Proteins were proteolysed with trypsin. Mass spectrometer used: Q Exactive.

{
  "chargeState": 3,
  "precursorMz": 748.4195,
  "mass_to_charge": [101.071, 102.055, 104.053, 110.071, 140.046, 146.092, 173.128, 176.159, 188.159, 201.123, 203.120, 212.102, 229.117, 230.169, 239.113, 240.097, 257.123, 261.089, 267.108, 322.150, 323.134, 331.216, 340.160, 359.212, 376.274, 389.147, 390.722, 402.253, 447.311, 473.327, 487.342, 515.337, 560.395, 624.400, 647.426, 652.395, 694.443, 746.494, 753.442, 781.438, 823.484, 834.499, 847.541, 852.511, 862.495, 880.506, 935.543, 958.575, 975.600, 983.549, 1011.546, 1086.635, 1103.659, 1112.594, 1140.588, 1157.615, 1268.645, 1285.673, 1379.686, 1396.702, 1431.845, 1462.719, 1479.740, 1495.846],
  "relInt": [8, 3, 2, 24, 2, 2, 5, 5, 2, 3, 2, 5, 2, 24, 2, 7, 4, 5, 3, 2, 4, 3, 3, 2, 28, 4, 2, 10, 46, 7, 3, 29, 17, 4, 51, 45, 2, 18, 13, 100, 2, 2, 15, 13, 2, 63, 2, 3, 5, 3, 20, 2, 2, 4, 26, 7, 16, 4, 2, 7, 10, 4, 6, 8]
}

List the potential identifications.
#1 (+229.16)-TAIHEVMEQQTVSIAK(+229.16) (confidence 99%)

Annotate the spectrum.
y1 +K(+229.16) = 376.27; y2 +A = 447.31; y3 +I = 560.40; y4 +S = 647.43; y5 +V = 746.49; y6 +T = 847.54; y7 +Q = 975.60; y8 +Q = 1103.66; b1 +(+229.16)-T = 331.22; b2 +A = 402.25; b3 +I = 515.34; b4 +H = 652.40; b5 +E = 781.44; b6 +V = 880.51; b7 +M = 1011.55; b8 +E = 1140.59; b9 +Q = 1268.65; b10 +Q = 1396.70; y7-NH3 = 958.58; y8-NH3 = 1086.64; b6-H2O = 862.50; b10-NH3 = 1379.69; b11-H2O = 1479.74; a3 = 487.34; a4 = 624.40; a5 = 753.44; a6 = 852.51; a7 = 983.55; a8 = 1112.59; int. TV-CO = 173.13; int. TV = 201.12; int. EV = 229.12; int. HE-CO = 239.11; int. QQ = 257.12; int. ME = 261.09; int. HE = 267.11; int. MEQ = 389.15; Q immonium = 101.07; E immonium = 102.06; M immonium = 104.05; H immonium = 110.07; intact tag = 230.17

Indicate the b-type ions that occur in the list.
b1, b2, b3, b4, b5, b6, b7, b8, b9 and b10.

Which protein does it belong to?
DNA replication licensing factor MCM7 (MCM7, A7SEF9), residues 456 to 471.